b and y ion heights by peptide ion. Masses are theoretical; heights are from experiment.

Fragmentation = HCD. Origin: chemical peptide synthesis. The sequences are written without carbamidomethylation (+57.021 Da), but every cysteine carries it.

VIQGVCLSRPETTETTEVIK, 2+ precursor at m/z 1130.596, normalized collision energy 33
- 147.1128=90 = y1
- 213.1598=25 = b2
- 260.1969=100 = y2
- 341.2183=20 = b3
- 359.2653=74 = y3
- 398.2398=77 = b4
- 488.3079=17 = y4
- 497.3082=15 = b5
- 690.4033=21 = y6
- 951.4673=19 = b17^2
- 960.4908=16 = y17^2
- 1013.5561=95 = b9
- 1024.5200=56 = y18^2
- 1247.6366=22 = y11
- 1570.7894=26 = b14

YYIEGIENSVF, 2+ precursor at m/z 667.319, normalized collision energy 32
- 166.0863=100 = y1
- 265.1547=7 = y2
- 327.1339=54 = b2
- 440.2180=11 = b3
- 626.2820=14 = b5
- 739.3661=12 = b6
- 868.4087=10 = b7
- 1069.4836=11 = b9

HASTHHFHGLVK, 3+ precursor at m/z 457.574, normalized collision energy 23
- 147.1128=48 = y1
- 209.1033=37 = b2
- 336.1541=37 = b6^2
- 409.6883=27 = b7^2
- 419.2401=99 = y7^2
- 478.2177=27 = b8^2
- 563.2705=76 = b10^2
- 581.8094=51 = y10^2
- 612.8047=100 = b11^2
- 617.3280=50 = y11^2
- 700.4141=35 = y6

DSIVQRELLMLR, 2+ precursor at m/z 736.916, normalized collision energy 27
- 175.1190=14 = y1
- 288.2030=2 = y2
- 316.1503=4 = b3
- 415.2187=2 = b4
- 419.2435=3 = y3
- 527.7982=2 = b9^2
- 529.8106=1 = y8^2
- 532.3276=2 = y4
- 579.3448=1 = y9^2
- 635.8868=1 = y10^2
- 645.4116=5 = y5
- 649.8605=1 = b11^2
- 679.4028=100 = y11^2
- 699.3784=3 = b6
- 774.4542=3 = y6
- 828.4210=5 = b7
- 941.5051=1 = b8
- 1054.5891=6 = b9
- 1185.6296=6 = b10
- 1298.7137=9 = b11

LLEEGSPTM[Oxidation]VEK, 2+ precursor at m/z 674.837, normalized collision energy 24
- 147.1128=37 = y1
- 227.1754=94 = b2
- 356.2180=31 = b3
- 360.6835=19 = y6^2
- 375.2238=12 = y3
- 485.2606=19 = b4
- 497.2315=14 = y9^2
- 561.7528=31 = y10^2
- 618.2949=32 = y11^2
- 629.3141=19 = b6
- 720.3597=82 = y6
- 807.3917=29 = y7
- 864.4131=87 = y8
- 993.4557=64 = y9
- 1122.4983=100 = y10

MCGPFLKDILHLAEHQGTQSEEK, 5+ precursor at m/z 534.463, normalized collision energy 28
- 147.1128=81 = y1
- 276.1554=84 = y2
- 292.0784=46 = b2
- 438.2229=49 = b11^3
- 453.7118=47 = y8^2
- 492.2300=37 = y4
- 498.5708=20 = y13^3
- 522.2413=27 = y9^2
- 573.9602=41 = y15^3
- 586.7626=14 = y10^2
- 588.2971=54 = b15^3
- 588.3012=54 = b10^2
- 593.2211=15 = b5
- 612.3025=38 = y16^3
- 622.2811=83 = y11^2
- 630.9833=18 = b16^3
- 655.0009=59 = y17^3
- 678.8231=90 = y12^2
- 713.3727=20 = b12^2
- 721.3363=26 = y6
- 726.3592=18 = b19^3
- 741.7183=27 = y19^3
- 747.3526=40 = y13^2
- 774.0693=15 = y20^3
- 778.3577=100 = y7
- 813.4125=45 = b14^2